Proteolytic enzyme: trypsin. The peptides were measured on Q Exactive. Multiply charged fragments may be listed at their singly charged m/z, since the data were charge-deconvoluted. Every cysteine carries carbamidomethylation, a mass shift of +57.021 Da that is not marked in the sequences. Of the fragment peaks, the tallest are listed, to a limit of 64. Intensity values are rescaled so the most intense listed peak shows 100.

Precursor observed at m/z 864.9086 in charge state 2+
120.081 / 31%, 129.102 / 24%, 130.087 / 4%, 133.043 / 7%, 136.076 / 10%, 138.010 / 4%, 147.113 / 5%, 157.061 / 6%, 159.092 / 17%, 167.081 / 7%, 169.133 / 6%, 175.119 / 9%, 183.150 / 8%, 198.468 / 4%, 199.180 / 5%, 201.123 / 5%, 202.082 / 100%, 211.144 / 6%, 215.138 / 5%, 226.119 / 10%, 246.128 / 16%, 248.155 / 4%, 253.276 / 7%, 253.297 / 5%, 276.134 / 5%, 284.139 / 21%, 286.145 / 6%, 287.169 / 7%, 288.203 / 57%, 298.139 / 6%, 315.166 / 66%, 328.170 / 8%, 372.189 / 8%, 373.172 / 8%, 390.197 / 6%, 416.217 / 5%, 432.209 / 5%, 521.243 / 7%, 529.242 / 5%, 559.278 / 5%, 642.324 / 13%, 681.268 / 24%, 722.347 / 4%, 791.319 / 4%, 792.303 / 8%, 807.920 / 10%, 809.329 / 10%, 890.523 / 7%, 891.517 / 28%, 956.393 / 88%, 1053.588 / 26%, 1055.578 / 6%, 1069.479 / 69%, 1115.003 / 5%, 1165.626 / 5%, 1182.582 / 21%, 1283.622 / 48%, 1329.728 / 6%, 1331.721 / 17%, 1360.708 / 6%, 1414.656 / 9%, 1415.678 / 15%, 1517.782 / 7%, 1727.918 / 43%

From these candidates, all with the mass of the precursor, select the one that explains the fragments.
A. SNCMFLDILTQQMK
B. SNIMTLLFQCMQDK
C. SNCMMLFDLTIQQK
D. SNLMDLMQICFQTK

Result: B, SNIMTLLFQCMQDK.

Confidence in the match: high, 99%
Identified fragments: 120.081 is imm F; 129.102 is y1-H2O; 130.087 is y1-NH3; 133.043 is imm C(cam); 147.113 is y1; 202.082 is b2; 215.138 is internal-TL; 276.134 is internal-FQ; 287.169 is a3; 298.139 is b3-NH3; 315.166 is b3; 372.189 is y3-H2O; 373.172 is y3-NH3; 390.197 is y3; 521.243 is y4; 529.242 is b5-H2O; 642.324 is b6-H2O; 681.268 is y5; 791.319 is y6-H2O; 792.303 is y6-NH3; 809.329 is y6; 956.393 is y7; 1069.479 is y8; 1283.622 is y10; 1414.656 is y11